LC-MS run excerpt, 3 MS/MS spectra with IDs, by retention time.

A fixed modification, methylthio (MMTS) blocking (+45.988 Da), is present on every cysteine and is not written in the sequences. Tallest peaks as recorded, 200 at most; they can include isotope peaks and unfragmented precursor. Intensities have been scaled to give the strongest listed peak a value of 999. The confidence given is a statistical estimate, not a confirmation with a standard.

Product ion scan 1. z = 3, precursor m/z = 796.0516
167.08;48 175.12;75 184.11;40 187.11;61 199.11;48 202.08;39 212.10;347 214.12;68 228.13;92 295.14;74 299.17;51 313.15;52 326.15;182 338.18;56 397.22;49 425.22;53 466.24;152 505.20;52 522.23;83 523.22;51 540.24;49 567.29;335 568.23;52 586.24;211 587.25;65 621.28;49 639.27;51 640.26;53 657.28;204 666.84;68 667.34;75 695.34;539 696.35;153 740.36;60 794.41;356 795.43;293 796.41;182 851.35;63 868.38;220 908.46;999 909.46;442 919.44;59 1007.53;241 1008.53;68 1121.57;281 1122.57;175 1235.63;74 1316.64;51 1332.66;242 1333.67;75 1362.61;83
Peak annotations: [(175.12, "y1 +R"), (338.18, "y2 +Y"), (466.24, "y3 +Q"), (567.29, "y4 +T"), (695.34, "y5 +Q"), (794.41, "y6 +V"), (908.46, "y7 +N"), (1007.53, "y8 +V"), (1121.57, "y9 +N"), (1235.63, "y10 +N"), (1332.66, "y11 +P"), (666.84, "y11++"), (187.11, "b2 +SV"), (184.11, "internal-PN-CO"), (199.11, "internal-PT"), (202.08, "internal-NS"), (212.10, "internal-PN"), (214.12, "internal-NV"), (228.13, "internal-VQ"), (295.14, "internal-PTN-H2O"), (313.15, "internal-PTN"), (326.15, "internal-NPN"), (425.22, "internal-PNNV"), (586.24, "internal-PTNSAD"), (587.25, "internal-PTNSAD iso1"), (667.34, "y11++ iso1"), (696.35, "y5 iso1"), (909.46, "y7 iso1"), (1008.53, "y8 iso1"), (1122.57, "y9 iso1"), (1333.67, "y11 iso1")]
Proposed sequence: SVPTNSADAPNPNNVNVQTQYR [secure, 99%]
Chemical formula: C99H156N32O37; Calculated mass: 2385.1309 Da; From protein: DNA-directed RNA polymerase III subunit RPC2 (RET1, P22276)

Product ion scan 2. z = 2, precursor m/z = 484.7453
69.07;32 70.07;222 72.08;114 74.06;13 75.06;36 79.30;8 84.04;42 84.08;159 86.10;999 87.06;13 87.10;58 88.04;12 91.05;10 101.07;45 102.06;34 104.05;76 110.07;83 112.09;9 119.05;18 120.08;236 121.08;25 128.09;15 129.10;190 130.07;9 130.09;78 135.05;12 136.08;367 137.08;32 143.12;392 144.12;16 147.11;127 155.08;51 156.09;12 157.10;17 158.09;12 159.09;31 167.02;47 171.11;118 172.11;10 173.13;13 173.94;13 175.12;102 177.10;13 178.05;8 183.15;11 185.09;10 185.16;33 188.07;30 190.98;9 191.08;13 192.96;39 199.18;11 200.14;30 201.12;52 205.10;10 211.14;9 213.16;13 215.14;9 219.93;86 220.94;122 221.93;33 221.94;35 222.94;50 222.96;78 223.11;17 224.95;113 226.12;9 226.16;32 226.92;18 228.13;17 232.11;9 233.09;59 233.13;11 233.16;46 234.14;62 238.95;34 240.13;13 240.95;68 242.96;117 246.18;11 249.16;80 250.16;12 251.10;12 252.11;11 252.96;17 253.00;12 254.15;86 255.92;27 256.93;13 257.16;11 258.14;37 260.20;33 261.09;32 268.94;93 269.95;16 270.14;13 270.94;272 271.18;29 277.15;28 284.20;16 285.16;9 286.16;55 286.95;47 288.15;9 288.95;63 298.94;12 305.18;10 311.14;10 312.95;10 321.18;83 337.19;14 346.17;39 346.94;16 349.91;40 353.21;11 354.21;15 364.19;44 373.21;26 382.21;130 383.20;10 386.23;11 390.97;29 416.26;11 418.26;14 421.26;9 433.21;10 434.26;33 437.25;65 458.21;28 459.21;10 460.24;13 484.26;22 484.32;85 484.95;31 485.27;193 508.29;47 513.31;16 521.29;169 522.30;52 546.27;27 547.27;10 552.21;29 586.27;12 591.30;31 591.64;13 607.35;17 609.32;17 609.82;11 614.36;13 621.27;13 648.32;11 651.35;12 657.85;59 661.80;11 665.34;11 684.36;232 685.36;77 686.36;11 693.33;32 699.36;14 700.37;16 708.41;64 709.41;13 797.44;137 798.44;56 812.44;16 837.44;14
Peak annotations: [(175.12, "y1 +R"), (421.26, "y3 +FV"), (508.29, "y4 +S"), (607.35, "y5 +V"), (708.41, "y6 +T"), (837.44, "y7 +E"), (261.09, "b2 +ME"), (158.09, "y1-NH3"), (257.16, "y2-NH3"), (233.09, "a2"), (72.08, "imm(V)"), (74.06, "imm(T)"), (84.04, "imm(E-H2O)"), (102.06, "imm(E)"), (104.05, "imm(M)"), (112.09, "imm(R-NH3)"), (120.08, "imm(F)"), (121.08, "imm(F) iso1"), (709.41, "y6 iso1")]
Proposed sequence: METVSFVR [probable, 90%]
Chemical formula: C42H69N11O13S; Calculated mass: 967.4797 Da; From protein: DNA mismatch repair protein HSM3 (HSM3, P38348)

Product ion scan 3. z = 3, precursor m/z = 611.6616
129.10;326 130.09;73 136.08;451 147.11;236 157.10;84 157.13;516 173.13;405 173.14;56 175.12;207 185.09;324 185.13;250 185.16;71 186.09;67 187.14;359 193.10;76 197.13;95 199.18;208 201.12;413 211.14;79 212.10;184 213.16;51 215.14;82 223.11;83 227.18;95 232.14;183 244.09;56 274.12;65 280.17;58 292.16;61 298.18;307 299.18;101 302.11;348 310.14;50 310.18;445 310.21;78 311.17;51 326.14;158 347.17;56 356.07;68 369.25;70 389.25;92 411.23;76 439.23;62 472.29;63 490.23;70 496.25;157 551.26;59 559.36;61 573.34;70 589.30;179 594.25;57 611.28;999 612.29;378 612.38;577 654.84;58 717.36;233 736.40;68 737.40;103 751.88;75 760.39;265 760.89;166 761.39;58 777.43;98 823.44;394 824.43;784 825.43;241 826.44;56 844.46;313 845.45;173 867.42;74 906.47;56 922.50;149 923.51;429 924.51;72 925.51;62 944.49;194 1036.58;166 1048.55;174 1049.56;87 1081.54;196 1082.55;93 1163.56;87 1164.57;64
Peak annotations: [(175.12, "y1 +R"), (490.23, "y4 +SNN"), (589.30, "y5 +V"), (717.36, "y6 +Q"), (944.49, "y8 +NL"), (1081.54, "y9 +H"), (654.84, "y11++ +NI"), (760.39, "y13++ +PN"), (201.12, "b2 +SL"), (751.88, "y13-NH3++"), (173.13, "a2"), (1082.55, "y9 iso1")]
Proposed sequence: SLIPNNIHNLQVSNNR [secure, 99%]
Chemical formula: C77H129N27O25; Calculated mass: 1831.9653 Da; From protein: A-factor-processing enzyme (STE23, Q06010)
Apparently also in the isolation window: SPLVSYTPSLR [z=2] - b2 185.09, b3 298.18, y4 472.29, y6 736.40, y8 922.50

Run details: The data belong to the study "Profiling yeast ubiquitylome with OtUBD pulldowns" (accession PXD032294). The material is from Saccharomyces cerevisiae. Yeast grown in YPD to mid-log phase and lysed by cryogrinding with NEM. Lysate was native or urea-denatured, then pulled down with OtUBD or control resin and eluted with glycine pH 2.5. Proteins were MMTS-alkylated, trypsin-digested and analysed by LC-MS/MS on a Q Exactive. Conditions of this sample: material: whole cell lysate, affinity pulldown eluate; medium: YPD; time: mid-exponential phase. Peptides were generated by digestion with trypsin. MS instrument: Q Exactive.